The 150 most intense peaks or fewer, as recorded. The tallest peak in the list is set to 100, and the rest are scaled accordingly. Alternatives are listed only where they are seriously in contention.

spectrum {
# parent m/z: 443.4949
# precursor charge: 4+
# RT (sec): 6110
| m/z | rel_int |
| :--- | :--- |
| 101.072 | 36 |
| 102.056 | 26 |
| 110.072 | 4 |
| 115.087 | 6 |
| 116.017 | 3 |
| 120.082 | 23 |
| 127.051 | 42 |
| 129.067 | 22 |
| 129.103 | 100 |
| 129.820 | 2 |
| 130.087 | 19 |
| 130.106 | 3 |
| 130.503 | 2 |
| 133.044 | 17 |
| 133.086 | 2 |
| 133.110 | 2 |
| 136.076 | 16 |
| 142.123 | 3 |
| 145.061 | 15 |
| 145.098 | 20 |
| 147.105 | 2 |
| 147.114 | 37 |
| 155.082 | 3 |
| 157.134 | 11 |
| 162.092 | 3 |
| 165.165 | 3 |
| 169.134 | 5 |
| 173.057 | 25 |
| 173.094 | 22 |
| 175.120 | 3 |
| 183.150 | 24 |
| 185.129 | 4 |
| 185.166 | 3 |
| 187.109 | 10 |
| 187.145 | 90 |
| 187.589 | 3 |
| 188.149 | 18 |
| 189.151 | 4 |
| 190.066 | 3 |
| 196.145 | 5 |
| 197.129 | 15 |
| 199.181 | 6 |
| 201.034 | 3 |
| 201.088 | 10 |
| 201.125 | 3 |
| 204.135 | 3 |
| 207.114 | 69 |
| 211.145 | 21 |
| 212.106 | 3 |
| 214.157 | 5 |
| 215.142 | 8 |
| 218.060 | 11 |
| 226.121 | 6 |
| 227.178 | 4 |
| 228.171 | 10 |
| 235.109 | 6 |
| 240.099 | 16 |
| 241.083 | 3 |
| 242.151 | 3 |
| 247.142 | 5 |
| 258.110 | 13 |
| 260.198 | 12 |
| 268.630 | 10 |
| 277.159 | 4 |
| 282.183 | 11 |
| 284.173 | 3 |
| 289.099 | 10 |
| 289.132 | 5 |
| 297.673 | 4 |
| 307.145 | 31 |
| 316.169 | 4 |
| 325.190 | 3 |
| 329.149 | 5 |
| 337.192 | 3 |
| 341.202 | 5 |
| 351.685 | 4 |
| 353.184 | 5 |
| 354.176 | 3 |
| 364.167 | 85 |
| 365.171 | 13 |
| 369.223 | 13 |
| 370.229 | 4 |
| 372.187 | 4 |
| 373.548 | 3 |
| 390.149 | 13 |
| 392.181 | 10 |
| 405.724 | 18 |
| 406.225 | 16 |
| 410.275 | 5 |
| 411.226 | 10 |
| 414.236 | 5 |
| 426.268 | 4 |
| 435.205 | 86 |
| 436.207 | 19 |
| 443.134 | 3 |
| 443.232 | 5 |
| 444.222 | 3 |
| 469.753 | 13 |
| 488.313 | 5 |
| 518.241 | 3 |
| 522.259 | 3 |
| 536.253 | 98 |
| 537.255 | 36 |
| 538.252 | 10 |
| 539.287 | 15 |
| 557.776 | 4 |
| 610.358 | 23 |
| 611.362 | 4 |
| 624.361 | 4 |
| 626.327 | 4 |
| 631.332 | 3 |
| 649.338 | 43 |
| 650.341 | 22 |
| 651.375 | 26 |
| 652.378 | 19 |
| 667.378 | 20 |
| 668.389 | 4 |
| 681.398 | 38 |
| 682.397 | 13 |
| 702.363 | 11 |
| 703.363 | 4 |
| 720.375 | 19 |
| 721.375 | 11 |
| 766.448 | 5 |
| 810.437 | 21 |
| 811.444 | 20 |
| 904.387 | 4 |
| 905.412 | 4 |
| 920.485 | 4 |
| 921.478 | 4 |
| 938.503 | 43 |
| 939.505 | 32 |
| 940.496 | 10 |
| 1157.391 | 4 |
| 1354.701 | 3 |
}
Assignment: GDVKPLAEQIAITAGC[Carbamidomethyl]K - 99%
Mods: carbamidomethylation on C16
Formula: C76H131N21O25S
Precursor mass error: +9.0 ppm
Matched intensity: 75%
Bonds covered: 12 of 16
Protein match: Liver carboxylesterase 1 (CES1, P23141)
Residues: 259-275
Species: Homo sapiens
Order not shown by the fragments: G1-D2, V3-L6
Assigned peaks: 101.07 imm Q, 102.06 imm E, 129.07 AG internal, 129.10 y_1-H2O, 130.09 y_1-NH3, 130.11 y_1-H2O+i, 133.04 imm C(cam), 145.06 a_2, 145.10 TA-CO internal, 147.11 y_1, 155.08 TA-H2O internal, 157.13 LA-CO internal, 173.06 b_2, 173.09 TA internal, 183.15 PL-CO internal, 185.13 LA internal, 187.15 IT-CO internal, 188.15 IT-CO internal+i, 189.15 IT-CO internal+2i, 190.07 GC[Carbamidomethyl]-CO internal, 197.13 IT-H2O internal, 201.09 AE internal, 211.15 PL internal, 214.16 QI-CO internal, 215.14 IT internal, 218.06 GC[Carbamidomethyl] internal, 228.17 VK internal, 240.10 EQ-H2O internal, 242.15 QI internal, 258.11 EQ internal, 268.63 y_5²⁺, 282.18 PLA internal, 289.10 AGC[Carbamidomethyl] internal, 289.13 y_2-H2O, 307.15 y_2, 316.17 y_6-H2O²⁺, 329.15 AEQ internal, 341.20 b_7²⁺, 351.69 y_7-H2O²⁺, 364.17 y_3, 365.17 y_3+i, 390.15 TAGC[Carbamidomethyl] internal, 405.72 b_8²⁺, 406.23 b_8²⁺+i, 410.28 KPLA internal, 411.23 PLAE internal, 435.21 y_4, 436.21 y_4+i, 469.75 b_9²⁺, 518.24 y_5-H2O, 536.25 y_5, 537.26 y_5+i, 539.29 PLAEQ internal, 610.36 b_6, 611.36 b_6+i, 631.33 y_6-H2O, 649.34 y_6, 650.34 y_6+i, 681.40 b_7, 682.40 b_7+i, 702.36 y_7-H2O, 703.36 y_7-H2O+i, 720.38 y_7, 721.38 y_7+i, 810.44 b_8, 811.44 b_8+i, 920.49 b_9-H2O, 921.48 b_9-NH3, 938.50 b_9, 939.51 b_9+i, 1354.70 y_13-NH3

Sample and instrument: Sample origin: Homo sapiens. Conditions of this sample: method: Q Exactive, LC-MS/MS. The digest was prepared with trypsin. The technique used to fragment the peptides was HCD.